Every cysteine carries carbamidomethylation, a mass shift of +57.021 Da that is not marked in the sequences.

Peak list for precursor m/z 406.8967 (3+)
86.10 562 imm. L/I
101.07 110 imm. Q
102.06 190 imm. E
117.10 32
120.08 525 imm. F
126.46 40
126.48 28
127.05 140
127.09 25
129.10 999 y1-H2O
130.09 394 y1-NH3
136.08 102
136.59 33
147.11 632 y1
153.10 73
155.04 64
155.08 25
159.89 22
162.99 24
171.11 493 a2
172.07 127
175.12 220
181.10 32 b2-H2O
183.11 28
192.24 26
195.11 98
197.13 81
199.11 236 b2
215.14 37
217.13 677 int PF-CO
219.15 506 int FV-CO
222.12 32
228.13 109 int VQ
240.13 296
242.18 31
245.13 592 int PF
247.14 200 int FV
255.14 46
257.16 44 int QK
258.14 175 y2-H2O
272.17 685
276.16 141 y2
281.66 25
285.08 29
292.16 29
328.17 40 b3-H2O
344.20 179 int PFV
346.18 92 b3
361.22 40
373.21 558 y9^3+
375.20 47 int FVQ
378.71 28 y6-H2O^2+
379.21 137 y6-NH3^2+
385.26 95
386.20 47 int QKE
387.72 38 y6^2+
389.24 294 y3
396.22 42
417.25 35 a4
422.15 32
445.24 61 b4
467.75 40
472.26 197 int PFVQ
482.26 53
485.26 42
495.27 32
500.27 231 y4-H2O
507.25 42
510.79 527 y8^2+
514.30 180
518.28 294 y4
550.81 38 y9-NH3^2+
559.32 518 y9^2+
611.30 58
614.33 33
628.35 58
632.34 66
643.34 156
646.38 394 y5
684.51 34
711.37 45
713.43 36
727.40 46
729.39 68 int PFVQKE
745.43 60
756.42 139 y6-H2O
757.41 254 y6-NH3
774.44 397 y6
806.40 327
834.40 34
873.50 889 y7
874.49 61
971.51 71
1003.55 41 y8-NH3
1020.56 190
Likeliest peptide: TPFVQKELEK
Posterior probability: 99%
PTMs: none; Calculated mass: 1217.6656 Da; Error: +2.2 ppm; Share of listed intensity explained: 74%; Bond coverage: 9 of 9; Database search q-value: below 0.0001; Taxon: Sordaria macrospora; Residues whose order the peaks leave open: none
Apparently also in the isolation window: GNIKYEEIPR/3 at m/z 406.89, with b2 172.07, y1 175.12, y2 272.17, y3 385.26, y4 514.30, y5 643.34, y6 806.40, b7 834.40

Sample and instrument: The sample under study is from Sordaria macrospora. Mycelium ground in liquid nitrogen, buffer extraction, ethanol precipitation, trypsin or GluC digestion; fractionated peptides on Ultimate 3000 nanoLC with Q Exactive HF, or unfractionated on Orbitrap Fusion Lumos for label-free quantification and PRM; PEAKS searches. Experimental condition: strain: R19027 (wild type); genotype: wild type; genome: PRJNA391581; material: mycelium; time: 7 days; medium: BMM liquid medium; method: trypsin digestion, pH 8. enzyme=trypsin.